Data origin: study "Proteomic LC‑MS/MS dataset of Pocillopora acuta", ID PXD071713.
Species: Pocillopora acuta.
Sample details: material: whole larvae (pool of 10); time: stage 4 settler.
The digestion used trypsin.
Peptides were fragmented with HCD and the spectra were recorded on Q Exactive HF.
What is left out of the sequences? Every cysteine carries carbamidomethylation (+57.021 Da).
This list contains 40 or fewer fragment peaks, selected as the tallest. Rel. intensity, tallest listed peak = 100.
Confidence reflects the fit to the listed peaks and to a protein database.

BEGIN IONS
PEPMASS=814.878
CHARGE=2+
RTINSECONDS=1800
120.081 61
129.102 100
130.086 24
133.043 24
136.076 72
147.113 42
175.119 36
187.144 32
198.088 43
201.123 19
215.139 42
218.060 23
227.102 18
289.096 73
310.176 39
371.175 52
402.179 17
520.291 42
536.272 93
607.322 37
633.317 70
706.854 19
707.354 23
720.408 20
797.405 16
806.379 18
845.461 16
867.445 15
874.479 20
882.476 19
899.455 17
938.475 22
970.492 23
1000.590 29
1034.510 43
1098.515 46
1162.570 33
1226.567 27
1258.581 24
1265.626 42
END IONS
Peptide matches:
1) CPLCQASYLPEYK (confidence 0.95)
Modified residues: only the fixed ones; Calculated monoisotopic mass: 1627.7375 Da
Peak assignments: 129.10 = y1-H2O; 130.09 = y1-NH3; 133.04 = a1; 136.08 = immonium Y; 147.11 = y1; 310.18 = y2; 371.18 = b3; 536.27 = y4; 899.46 = y7; 970.49 = y8; 1258.58 = y10
Probably mixed in: GCALQCAM(+15.99)LSPTFR [z=2] - 175.12 = y1; 218.06 = b2; 289.10 = b3; 402.18 = b4; 520.29 = y4; 607.32 = y5; 720.41 = y6; 867.45 = y7; 938.48 = y8; 1098.52 = y9; 1226.57 = y10